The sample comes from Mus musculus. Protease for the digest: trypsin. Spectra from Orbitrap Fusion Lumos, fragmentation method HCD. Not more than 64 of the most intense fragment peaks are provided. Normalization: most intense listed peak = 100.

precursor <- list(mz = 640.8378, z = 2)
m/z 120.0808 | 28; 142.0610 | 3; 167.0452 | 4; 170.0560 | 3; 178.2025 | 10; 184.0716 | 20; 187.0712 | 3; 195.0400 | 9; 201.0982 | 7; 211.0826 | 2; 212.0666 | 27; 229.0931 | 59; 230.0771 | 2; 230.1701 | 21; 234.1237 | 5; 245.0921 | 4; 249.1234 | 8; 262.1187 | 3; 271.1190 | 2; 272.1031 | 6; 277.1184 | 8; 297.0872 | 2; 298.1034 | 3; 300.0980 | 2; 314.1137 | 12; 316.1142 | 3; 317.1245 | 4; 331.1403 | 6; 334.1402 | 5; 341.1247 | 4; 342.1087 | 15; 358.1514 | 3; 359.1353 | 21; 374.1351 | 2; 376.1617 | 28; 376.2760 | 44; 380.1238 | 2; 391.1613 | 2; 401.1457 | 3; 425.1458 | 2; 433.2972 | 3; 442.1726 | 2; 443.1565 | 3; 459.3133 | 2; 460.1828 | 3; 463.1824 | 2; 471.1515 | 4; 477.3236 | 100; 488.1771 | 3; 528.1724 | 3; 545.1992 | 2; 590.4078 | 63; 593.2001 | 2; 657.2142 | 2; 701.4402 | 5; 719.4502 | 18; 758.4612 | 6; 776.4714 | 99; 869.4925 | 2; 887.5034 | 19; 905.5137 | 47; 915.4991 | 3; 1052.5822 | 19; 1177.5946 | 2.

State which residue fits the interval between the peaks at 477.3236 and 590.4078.
For a gap of 113.0842, the match is leucine or isoleucine (L/I), with residue mass 113.0841.

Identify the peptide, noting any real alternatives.
1. NNFEGEITK[TMT6plex] [secure, 99%]

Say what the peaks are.
F immonium (120.0808), internal EG (187.0712), a2 (201.0982), b2-H2O (211.0826), b2-NH3 (212.0666), b2 (229.0931), intact tag (230.1701), internal NF-CO (234.1237), internal FE-CO (249.1234), internal NF (262.1187), internal FE (277.1184), internal EGE-H2O (298.1034), internal EGE (316.1142), internal FEG (334.1402), b3-H2O (358.1514), b3-NH3 (359.1353), b3 (376.1617), y1 (376.2760), internal NFE (391.1613), y2-H2O (459.3133), internal FEGE (463.1824), y2 (477.3236), b4-NH3 (488.1771), b5-NH3 (545.1992), y3 (590.4078), y4-H2O (701.4402), y4 (719.4502), y5-H2O (758.4612), y5 (776.4714), y6-H2O (887.5034), y6 (905.5137), y7 (1052.5822)

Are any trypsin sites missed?
Missed sites: 0.

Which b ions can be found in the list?
b2 and b3.

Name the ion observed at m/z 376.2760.
At m/z 376.2760: y1, corresponding to the last residue (K), charge 1+.